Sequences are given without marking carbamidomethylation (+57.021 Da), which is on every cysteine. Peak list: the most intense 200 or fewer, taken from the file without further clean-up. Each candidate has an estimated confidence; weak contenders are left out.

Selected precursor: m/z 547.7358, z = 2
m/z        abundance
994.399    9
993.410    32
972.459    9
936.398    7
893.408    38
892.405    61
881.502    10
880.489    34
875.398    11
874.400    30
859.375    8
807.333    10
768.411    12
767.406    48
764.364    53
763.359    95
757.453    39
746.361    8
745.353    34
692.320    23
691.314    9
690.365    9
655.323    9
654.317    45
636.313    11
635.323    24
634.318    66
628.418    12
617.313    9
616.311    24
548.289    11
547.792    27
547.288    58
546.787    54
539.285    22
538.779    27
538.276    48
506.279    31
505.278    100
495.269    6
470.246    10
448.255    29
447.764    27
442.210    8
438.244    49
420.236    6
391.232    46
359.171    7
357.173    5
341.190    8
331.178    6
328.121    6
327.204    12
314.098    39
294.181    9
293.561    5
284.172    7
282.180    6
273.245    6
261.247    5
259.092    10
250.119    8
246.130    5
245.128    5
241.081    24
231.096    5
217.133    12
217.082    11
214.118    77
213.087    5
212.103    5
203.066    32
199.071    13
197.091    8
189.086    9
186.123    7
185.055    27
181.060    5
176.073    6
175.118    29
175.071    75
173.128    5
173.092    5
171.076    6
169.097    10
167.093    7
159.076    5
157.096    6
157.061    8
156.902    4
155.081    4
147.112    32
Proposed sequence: DSEEEGGPFK
Confidence: 99%
PTMs: none; Molecular formula: C46H67N11O20; Calculated mass: 1093.4564 Da; Precursor mass error: +0.6 ppm; Backbone bonds with an ion: 8 of 9; Protein: General secretion pathway protein GspK (B9G79_10930, A0A1Z3NDF9); Position in protein: 272-281; Taxon: Bdellovibrio bacteriovorus; Observed mass: 1093.457 Da; Order taken from the database: D1-S2
Peak assignments:
  147.112 y1
  155.081 GP internal
  175.071 a2
  176.073 a2+i
  185.055 b2-H2O
  189.086 SE-CO internal
  199.071 SE-H2O internal
  203.066 b2
  212.103 GGP internal
  217.082 SE internal
  217.133 PF-CO internal
  231.096 EE-CO internal
  241.081 EE-H2O internal
  245.128 PF internal
  259.092 EE internal
  294.181 y2
  314.098 b3-H2O
  359.171 GGPF internal
  391.232 y3
  448.255 y4
  505.278 y5
  506.279 y5+i
  616.311 y6-H2O
  617.313 y6-H2O+i
  634.318 y6
  635.323 y6+i
  745.353 y7-H2O
  746.361 y7-H2O+i
  763.359 y7
  764.364 y7+i
  874.400 y8-H2O
  875.398 y8-H2O+i
  892.405 y8
  893.408 y8+i

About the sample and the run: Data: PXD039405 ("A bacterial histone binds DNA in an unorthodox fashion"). Proteins were proteolysed with trypsin. Ion dissociation was performed by HCD.